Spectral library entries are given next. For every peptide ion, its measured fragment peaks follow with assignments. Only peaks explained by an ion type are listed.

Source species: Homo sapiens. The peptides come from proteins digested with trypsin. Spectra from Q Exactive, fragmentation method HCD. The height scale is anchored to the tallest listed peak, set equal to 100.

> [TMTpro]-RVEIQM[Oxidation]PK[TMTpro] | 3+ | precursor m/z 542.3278
1. 101.071 <18> (imm. Q)
2. 274.690 <21> (y2^2+)
3. 305.214 <30> (tag ion)
4. 345.217 <37> (b3^2+)
5. 451.320 <48> (y1)
6. 465.788 <55> (b5^2+)
7. 520.996 <50> (precursor-CH4SO^3+)
8. 548.373 <100> (y2)
9. 631.410 <23> (y3-CH4SO)
10. 672.400 <68> (b3-NH3)
11. 689.428 <29> (b3)
12. 785.485 <23> (b4-NH3)
13. 802.510 <16> (b4)
14. 902.575 <23> (a5)
15. 913.543 <16> (b5-NH3)
16. 930.570 <44> (b5)
17. 1013.608 <22> (b6-CH4SO)
Match probability: 99%

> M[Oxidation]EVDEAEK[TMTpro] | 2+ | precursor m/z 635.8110
1. 102.055 <12> (imm. E)
2. 213.087 <29> (b2-CH4SO)
3. 215.102 <14> (internal-VD)
4. 245.077 <19> (internal-DE)
5. 249.090 <78> (a2)
6. 259.075 <48> (b2-H2O)
7. 277.085 <100> (b2)
8. 305.214 <19> (tag ion)
9. 312.155 <44> (b3-CH4SO)
10. 316.113 <10> (internal-DEA)
11. 358.143 <10> (b3-H2O)
12. 376.153 <61> (b3)
13. 427.182 <12> (b4-CH4SO)
14. 451.320 <89> (y1)
15. 491.180 <12> (b4)
16. 562.352 <14> (y2-H2O)
17. 580.362 <69> (y2)
18. 651.399 <66> (y3)
19. 762.430 <12> (y4-H2O)
20. 780.442 <23> (y4)
21. 895.468 <46> (y5)
22. 994.537 <14> (y6)
Match probability: 99%

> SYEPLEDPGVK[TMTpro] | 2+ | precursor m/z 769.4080
1. 102.055 <4> (imm. E)
2. 136.076 <7> (imm. Y)
3. 155.081 <4> (internal-PG)
4. 183.149 <47> (internal-PL-CO)
5. 209.092 <4> (internal-EP-H2O)
6. 211.144 <31> (internal-PL)
7. 223.108 <52> (a2)
8. 227.102 <4> (internal-EP)
9. 243.134 <6> (internal-LE)
10. 251.103 <17> (b2)
11. 254.150 <2> (internal-PGV)
12. 270.108 <3> (internal-DPG)
13. 293.113 <2> (internal-YE)
14. 305.214 <5> (tag ion)
15. 322.176 <2> (internal-EPL-H2O)
16. 340.186 <17> (internal-EPL)
17. 358.161 <7> (internal-LED)
18. 380.145 <3> (b3)
19. 451.320 <41> (y1)
20. 455.213 <32> (internal-PLED)
21. 550.388 <10> (y2)
22. 607.409 <17> (y3)
23. 704.462 <100> (y4)
24. 819.489 <10> (y5)
25. 930.521 <3> (y6-H2O)
26. 948.533 <5> (y6)
27. 1158.670 <3> (y8)
Match probability: 99%